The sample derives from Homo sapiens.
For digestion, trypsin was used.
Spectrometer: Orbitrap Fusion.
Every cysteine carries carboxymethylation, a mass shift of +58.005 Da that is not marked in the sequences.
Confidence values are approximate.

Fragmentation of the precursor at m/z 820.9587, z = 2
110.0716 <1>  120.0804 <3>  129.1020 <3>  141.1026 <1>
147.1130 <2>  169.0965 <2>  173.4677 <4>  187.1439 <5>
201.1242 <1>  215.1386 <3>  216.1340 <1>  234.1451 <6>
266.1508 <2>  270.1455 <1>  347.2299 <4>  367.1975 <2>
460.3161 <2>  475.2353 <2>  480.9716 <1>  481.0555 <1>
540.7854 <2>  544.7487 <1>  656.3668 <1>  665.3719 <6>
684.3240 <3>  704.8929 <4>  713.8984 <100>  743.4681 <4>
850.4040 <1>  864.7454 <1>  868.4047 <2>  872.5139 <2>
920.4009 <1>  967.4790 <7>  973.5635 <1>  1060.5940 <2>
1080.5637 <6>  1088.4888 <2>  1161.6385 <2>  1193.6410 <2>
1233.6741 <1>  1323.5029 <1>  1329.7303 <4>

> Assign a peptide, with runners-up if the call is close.
TLPPATSTEPSVILSK
Confidence in the match: confident, 99%
Other contenders: none close

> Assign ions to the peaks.
147.1130 y1 | 234.1451 y2 | 347.2299 y3 | 460.3161 y4 | 743.4681 y7 | 872.5139 y8 | 973.5635 y9 | 1060.5940 y10 | 1161.6385 y11 | 1329.7303 y13 | 665.3719 y13++ | 713.8984 y14++ | 215.1386 b2 | 129.1020 y1-H2O | 216.1340 y2-H2O | 656.3668 y13-H2O++ | 704.8929 y14-H2O++ | 187.1439 a2 | 141.1026 int. PA-CO | 169.0965 int. PA | 201.1242 int. LS | 266.1508 int. PPA | 270.1455 int. PAT | 367.1975 int. PPAT

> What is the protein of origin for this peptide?
Protein LYRIC (MTDH, Q86UE4), residues 511 to 526.

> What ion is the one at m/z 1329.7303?
Peak at m/z 1329.7303, assigned y13: the last 13 residues (PATSTEPSVILSK), charge 1+.

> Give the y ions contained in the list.
y1, y2, y3, y4, y7, y8, y9, y10, y11, y13 and y14.

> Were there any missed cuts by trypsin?
None were missed.